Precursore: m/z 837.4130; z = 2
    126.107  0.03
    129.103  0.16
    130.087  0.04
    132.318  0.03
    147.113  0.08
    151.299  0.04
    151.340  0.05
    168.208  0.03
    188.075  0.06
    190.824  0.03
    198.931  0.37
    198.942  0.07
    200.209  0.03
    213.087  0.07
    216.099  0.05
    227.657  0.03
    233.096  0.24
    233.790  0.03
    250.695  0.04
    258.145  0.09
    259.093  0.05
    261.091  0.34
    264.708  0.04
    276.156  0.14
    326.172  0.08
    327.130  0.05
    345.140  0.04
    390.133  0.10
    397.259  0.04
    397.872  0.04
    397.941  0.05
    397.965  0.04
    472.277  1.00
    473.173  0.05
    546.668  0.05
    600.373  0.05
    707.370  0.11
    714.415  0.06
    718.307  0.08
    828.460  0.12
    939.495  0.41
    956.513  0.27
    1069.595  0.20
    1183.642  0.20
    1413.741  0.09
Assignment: MEETNLQNNKPVEK - almost certain, 99%
Calculated mass: 1672.8090 Da
Precursor mass error: +1.4 ppm
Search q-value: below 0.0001
Precursor neutral mass: 1672.811 Da
Explained peaks: 147.113 = y1, 276.156 = y2, 472.277 = y4, 600.373 = y5, 714.415 = y6, 828.460 = y7, 956.513 = y8, 1069.595 = y9, 1183.642 = y10, 1413.741 = y12, 707.370 = y12²⁺, 261.091 = b2, 390.133 = b3, 718.307 = b6, 129.103 = y1-H2O, 130.087 = y1-NH3, 258.145 = y2-H2O, 939.495 = y8-NH3, 473.173 = b4-H2O, 233.096 = a2, 216.099 = TN internal, 259.093 = EE internal, 326.172 = PVE internal, 327.130 = ETN-H2O internal, 345.140 = ETN internal

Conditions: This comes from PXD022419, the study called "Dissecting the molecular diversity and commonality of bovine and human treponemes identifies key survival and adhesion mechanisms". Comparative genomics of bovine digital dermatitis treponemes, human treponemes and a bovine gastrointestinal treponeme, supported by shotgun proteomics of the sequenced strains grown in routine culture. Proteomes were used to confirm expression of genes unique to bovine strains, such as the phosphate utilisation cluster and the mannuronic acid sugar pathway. Sample details: organism: Treponema phagedenis; material: cell pellet. Enzyme used for proteolysis: trypsin. Recorded on Q Exactive.